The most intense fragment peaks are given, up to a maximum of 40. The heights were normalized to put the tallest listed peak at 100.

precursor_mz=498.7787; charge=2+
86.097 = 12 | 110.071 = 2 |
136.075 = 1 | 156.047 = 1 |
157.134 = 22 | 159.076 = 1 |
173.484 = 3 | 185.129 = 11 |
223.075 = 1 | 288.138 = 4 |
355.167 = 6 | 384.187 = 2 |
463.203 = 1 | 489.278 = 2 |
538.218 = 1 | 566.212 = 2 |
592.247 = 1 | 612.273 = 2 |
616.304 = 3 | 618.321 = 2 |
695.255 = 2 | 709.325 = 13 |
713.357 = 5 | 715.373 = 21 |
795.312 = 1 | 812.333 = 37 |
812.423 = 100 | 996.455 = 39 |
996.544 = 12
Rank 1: ALPPEQSRV
Probability correct: 99%
Calculated monoisotopic mass: 995.5400 Da
Mass error: +2.9 ppm
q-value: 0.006
From protein: Thioredoxin-related transmembrane protein 4 (TMX4, Q9H1E5)
Location: 31-39
Taxon: Homo sapiens
Fragment annotation: {"y4+": 489.28, "y5+ +E": 618.32, "y6+ +P": 715.37, "y7+ +P": 812.42, "b2+ +AL": 185.13, "a2+": 157.13, "precursor+": 996.54, "L/I immonium": 86.10}

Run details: The sample analysed here came from Homo sapiens. Sample details: run type: fraction series; strain: SK-N-MC expressing HLA-A*02:01; material: cells; health: Ewing sarcoma; treatment: untreated; extract: HLA class I peptides (bb7.2 immunoprecipitation); fraction: 1. Take into account that no protease digestion was applied to these peptides. Run on Orbitrap Fusion.